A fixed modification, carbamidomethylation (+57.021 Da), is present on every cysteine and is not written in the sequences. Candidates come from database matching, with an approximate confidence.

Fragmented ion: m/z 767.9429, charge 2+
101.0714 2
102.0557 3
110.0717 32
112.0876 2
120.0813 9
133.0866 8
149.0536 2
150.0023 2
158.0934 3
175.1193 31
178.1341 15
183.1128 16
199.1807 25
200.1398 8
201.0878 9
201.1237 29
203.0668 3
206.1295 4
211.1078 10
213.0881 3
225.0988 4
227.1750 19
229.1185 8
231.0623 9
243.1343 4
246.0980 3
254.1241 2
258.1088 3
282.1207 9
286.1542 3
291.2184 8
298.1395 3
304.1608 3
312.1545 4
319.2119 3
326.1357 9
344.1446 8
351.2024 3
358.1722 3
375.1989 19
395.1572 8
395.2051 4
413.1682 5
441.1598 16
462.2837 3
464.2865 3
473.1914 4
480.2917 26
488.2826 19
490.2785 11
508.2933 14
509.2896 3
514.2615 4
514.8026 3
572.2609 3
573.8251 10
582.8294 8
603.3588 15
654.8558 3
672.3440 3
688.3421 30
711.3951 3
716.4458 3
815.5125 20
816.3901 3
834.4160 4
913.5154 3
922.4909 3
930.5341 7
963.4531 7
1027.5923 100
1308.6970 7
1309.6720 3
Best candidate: LIGSHPDVLPFALR
Chance of being right: 0.99
Lower-ranked matches: n/a
Chemical formula: C72H115N19O18 | Calculated mass: 1533.8667 Da | Error: +2.9 ppm | Share of listed intensity explained: 54% | Cleavages seen: 9 of 13 | Protein match: Midasin (Mdn1, A2ANY6) | Location: 101-114 | Species: Mus musculus | Neutral mass: 1533.871 Da
Annotation: immonium H 110.0717, immonium R-NH3 112.0876, immonium F 120.0813, y1-NH3+ 158.0934, y1+ 175.1193, a2+ 199.1807, int(PD) 213.0881, int(SH) 225.0988, b2+ 227.1750, int(GSH) 282.1207, int(PDV) 312.1545, int(IGSH) 395.2051, a5+ 480.2917, b5-H2O+ 490.2785, b5+ 508.2933, y10-H2O++ 573.8251, y10++ 582.8294, y5+ 603.3588, y12++ 654.8558, y13++ 711.3951, y6+ 716.4458, y7+ 815.5125, y8-NH3+ 913.5154, y8+ 930.5341, y9+ 1027.5923, y12+ 1308.6970

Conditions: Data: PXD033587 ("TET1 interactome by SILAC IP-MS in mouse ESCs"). Organism: Mus musculus. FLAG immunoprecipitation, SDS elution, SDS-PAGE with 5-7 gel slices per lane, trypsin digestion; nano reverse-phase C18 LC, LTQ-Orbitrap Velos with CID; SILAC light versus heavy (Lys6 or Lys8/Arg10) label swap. Sample details: material: embryonic stem cells; silac mix: Tet1 FLAG IP (light) vs empty vector IP (heavy). The digestion used trypsin. The mass spectrometer used was LTQ Orbitrap Velos, with HCD as the fragmentation method.